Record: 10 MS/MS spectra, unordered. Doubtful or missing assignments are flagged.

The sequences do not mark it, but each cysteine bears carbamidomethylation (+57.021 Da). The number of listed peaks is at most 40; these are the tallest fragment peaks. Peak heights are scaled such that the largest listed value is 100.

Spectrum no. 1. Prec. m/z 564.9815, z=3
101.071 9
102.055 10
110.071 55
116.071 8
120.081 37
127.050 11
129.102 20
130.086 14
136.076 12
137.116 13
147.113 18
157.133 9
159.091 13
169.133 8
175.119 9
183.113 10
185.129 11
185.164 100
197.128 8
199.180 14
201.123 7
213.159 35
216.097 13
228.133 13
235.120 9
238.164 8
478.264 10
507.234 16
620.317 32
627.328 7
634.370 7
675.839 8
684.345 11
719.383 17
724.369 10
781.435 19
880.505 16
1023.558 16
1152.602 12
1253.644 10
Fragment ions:
y1	147.11
y4	478.26
y5	634.37
y6	781.44
y7	880.51
y8	1023.56
y9	1152.60
y10	1253.64
y10²⁺	627.33
y11²⁺	684.35
b2	213.16
y1-H2O	129.10
y1-NH3	130.09
y2-NH3	201.12
y11-NH3²⁺	675.84
a2	185.16
internal-NT	216.10
internal-IN	228.13
imm(E)	102.06
imm(F)	120.08
imm(Y)	136.08
Hits:
1. LVINTEE(+14.02)VFRPYAK (very likely, 85%)

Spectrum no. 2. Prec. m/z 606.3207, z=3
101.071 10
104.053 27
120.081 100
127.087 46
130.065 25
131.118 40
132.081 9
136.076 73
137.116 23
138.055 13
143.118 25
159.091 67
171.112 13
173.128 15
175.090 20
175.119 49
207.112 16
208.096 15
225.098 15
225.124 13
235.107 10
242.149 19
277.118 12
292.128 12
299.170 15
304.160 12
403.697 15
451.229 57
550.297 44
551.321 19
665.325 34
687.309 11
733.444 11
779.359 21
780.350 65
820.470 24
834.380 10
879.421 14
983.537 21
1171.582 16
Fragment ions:
y6	733.44
y7	820.47
y8	983.54
y10	1171.58
b2	242.15
b3	299.17
y1-H2O	137.12
b2-NH3	225.12
internal-SFG	292.13
imm(Q)	101.07
imm(M)	104.05
imm(F)	120.08
imm(Y)	136.08
Hits:
1. LQGISFGMYSAEELK(+8.01)K(+8.01) (very likely, 90%)

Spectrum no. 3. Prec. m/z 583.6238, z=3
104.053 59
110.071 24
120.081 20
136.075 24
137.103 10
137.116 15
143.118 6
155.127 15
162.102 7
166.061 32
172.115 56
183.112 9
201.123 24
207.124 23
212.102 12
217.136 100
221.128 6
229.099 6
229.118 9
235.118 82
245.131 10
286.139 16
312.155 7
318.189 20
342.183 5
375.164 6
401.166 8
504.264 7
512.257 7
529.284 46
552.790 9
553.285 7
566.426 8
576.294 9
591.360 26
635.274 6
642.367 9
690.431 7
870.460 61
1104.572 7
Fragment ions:
y1	155.13
y2	318.19
y4	529.28
y5	642.37
y7	870.46
y8²⁺	504.26
y9	1104.57
y9²⁺	552.79
b2	245.13
y1-H2O	137.12
b5-H2O	512.26
a2	217.14
internal-LD-CO	201.12
internal-PH-CO	207.12
internal-PN	212.10
internal-PM	229.10
internal-LD	229.12
internal-PH	235.12
internal-LDG	286.14
internal-PML	342.18
internal-PNY	375.16
internal-DGLD	401.17
internal-PHPML	576.29
imm(M)	104.05
imm(H)	110.07
imm(Y)	136.08
Hits:
1. MLDGLDPHPMLPNYK(+8.01) (near certain, 99%)

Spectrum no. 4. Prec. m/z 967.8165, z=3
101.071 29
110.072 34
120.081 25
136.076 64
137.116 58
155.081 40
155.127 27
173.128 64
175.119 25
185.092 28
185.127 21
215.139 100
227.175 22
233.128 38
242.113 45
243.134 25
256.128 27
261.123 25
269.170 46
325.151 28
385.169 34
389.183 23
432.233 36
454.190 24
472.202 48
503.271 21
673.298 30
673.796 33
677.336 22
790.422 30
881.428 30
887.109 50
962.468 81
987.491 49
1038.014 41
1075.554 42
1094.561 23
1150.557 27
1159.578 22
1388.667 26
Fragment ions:
y1	155.13
y2	269.17
y3	432.23
y4	503.27
y8	987.49
y9	1150.56
y11	1388.67
y18²⁺	1038.01
y19²⁺	1094.56
y24³⁺	887.11
b2	243.13
y1-H2O	137.12
a2	215.14
internal-PGS	242.11
internal-PGSTE	472.20
imm(Q)	101.07
imm(H)	110.07
imm(Y)	136.08
Hits:
1. ELPGSTELTGSTNLITHYNLEQAYNK(+8.01) (very likely, 90%)

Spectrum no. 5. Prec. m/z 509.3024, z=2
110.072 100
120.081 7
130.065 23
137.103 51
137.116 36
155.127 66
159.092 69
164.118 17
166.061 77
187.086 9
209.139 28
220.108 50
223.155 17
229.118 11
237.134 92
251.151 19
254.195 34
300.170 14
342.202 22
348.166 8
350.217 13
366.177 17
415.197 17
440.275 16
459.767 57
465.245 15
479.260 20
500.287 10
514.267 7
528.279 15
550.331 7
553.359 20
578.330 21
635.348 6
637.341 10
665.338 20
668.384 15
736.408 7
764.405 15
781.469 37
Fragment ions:
y1	155.13
y2	254.20
y3	440.28
y4	553.36
y5	668.38
y6	781.47
y7²⁺	459.77
b2	237.13
b3	350.22
b4	465.25
b5	578.33
b6	764.41
y1-H2O	137.12
a2	209.14
a5	550.33
a6	736.41
internal-HL-CO	223.16
internal-LD	229.12
internal-HL	251.15
internal-LW	300.17
internal-LDL	342.20
internal-HLD	366.18
internal-DLW	415.20
internal-HLDL	479.26
internal-DLWV	514.27
internal-LDLW	528.28
imm(H)	110.07
imm(W)	159.09
Hits:
1. VHLDLWVK(+8.01) (near certain, 99%)

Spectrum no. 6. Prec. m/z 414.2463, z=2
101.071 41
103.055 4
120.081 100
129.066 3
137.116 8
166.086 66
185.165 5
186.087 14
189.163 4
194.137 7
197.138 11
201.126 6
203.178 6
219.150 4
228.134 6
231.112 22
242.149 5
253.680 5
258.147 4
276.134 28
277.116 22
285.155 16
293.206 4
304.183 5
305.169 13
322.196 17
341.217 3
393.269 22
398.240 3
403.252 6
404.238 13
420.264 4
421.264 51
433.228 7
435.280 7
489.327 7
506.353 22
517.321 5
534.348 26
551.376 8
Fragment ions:
y1	166.09
b2	194.14
b3	322.20
b4	421.26
b5	534.35
y2-H2O	276.13
y2-NH3	277.12
b3-H2O	304.18
b3-NH3	305.17
b4-H2O	403.25
b4-NH3	404.24
b5-NH3	517.32
a4	393.27
a5	506.35
internal-GQ	186.09
internal-QV	228.13
internal-IQ	242.15
internal-GQV	285.16
internal-QVI	341.22
internal-GQVI	398.24
imm(Q)	101.07
imm(F)	120.08
Hits:
1. K(+8.01)GQVIQF (near certain, 99%)

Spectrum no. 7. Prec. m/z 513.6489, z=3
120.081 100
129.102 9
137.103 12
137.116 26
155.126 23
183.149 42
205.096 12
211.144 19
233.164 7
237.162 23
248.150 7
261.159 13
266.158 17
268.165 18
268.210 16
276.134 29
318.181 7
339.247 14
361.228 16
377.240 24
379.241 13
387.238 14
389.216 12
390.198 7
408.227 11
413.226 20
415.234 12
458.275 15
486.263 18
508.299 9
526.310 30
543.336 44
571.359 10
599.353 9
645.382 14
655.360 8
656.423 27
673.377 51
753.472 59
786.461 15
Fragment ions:
y1	155.13
y2	268.21
y3	339.25
y5	543.34
y6	656.42
y7	753.47
y7²⁺	377.24
b2	266.16
b3	379.24
b4	526.31
b5	673.38
b6	786.46
y1-H2O	137.12
b2-H2O	248.15
b3-H2O	361.23
b4-H2O	508.30
a5	645.38
internal-LP-CO	183.15
internal-GF	205.10
internal-LP	211.14
internal-LF-CO	233.16
internal-LF	261.16
internal-PLG	268.17
internal-GFA	276.13
internal-LGF	318.18
internal-LGFA	389.22
internal-ELF	390.20
internal-LFF	408.23
internal-PLGF	415.23
internal-PLGFAL	599.35
imm(F)	120.08
Hits:
1. K(+8.01)ELFFLPLGFALK(+8.01) (near certain, 99%)

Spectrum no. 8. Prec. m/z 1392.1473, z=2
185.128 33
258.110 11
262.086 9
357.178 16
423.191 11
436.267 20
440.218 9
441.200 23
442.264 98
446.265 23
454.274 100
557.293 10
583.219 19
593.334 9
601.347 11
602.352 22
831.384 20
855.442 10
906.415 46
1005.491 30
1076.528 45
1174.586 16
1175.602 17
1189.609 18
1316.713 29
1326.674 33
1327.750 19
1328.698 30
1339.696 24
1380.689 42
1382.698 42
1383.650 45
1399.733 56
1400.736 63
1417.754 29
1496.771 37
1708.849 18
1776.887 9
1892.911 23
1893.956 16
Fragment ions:
y1	185.13
y4	442.26
y5	557.29
y8	906.42
y9	1005.49
y10	1076.53
y11	1189.61
y12	1326.67
y14	1496.77
y16	1708.85
b2	258.11
b3	357.18
y7-H2O	831.38
b4-H2O	440.22
b4-NH3	441.20
p-NH3²⁺	1383.65
internal-TC	262.09
Hits:
1. QEVTCLCPSPDGLHLAVGYEDGSIR(+10.01) (near certain, 99%)

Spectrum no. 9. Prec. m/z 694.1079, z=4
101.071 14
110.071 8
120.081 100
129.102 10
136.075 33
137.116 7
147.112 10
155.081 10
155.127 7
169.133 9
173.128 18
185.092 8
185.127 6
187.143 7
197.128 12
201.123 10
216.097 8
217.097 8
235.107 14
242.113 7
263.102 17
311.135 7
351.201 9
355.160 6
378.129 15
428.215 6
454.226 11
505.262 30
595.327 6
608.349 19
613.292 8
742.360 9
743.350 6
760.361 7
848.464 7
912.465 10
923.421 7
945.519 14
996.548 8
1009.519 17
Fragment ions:
y1	155.13
y6	608.35
y10	996.55
b5	613.29
b6	760.36
b7	923.42
y1-H2O	137.12
a2	216.10
internal-PG	155.08
internal-IS-CO	173.13
internal-SP	185.09
internal-IS	201.12
internal-PGS	242.11
internal-PGEA	355.16
internal-PGSSV	428.22
internal-PGEAV	454.23
imm(Q)	101.07
imm(F)	120.08
imm(Y)	136.08
Hits:
1. NEQQLFYISQPGSSVVTSLSPGEAVK(+8.01) (toss-up, 60%)

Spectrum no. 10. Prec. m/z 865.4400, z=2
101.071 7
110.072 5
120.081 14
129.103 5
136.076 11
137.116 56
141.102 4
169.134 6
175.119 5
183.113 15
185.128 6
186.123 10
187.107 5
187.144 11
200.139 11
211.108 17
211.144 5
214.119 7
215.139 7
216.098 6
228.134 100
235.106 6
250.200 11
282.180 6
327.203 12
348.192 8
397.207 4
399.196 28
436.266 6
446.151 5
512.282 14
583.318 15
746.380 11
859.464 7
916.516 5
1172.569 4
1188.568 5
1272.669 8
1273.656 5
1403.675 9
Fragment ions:
y3	399.20
y4	512.28
y5	583.32
y6	746.38
y7	859.46
y12	1403.68
b2	228.13
b3	327.20
b2-NH3	211.11
b4-NH3	397.21
a2	200.14
internal-AL	185.13
internal-NV-CO	186.12
internal-VS	187.11
internal-NV	214.12
internal-SQ	216.10
internal-YA	235.11
internal-LK(+8.01)	250.20
internal-LYA	348.19
internal-ALK(+8.01)D	436.27
internal-SQDD	446.15
imm(Q)	101.07
imm(Y)	136.08
Hits:
1. LNVSQDDVLYALK(+8.01)DE (near certain, 99%)

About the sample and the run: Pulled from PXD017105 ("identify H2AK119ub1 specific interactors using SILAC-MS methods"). Source organism: Homo sapiens. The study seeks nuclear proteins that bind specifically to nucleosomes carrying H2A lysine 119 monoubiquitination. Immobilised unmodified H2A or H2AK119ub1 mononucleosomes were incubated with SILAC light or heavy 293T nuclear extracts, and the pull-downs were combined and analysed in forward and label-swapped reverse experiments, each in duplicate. Recorded for this sample: strain: HEK293T; material: nuclear extract pull-down; extract: mononucleosome pull-down, in-gel digest; bait: H2AK119ub1 mononucleosome and unmodified H2A mononucleosome mixed. Digestion was done with trypsin. Fragmentation was carried out by HCD, with Q Exactive as the instrument.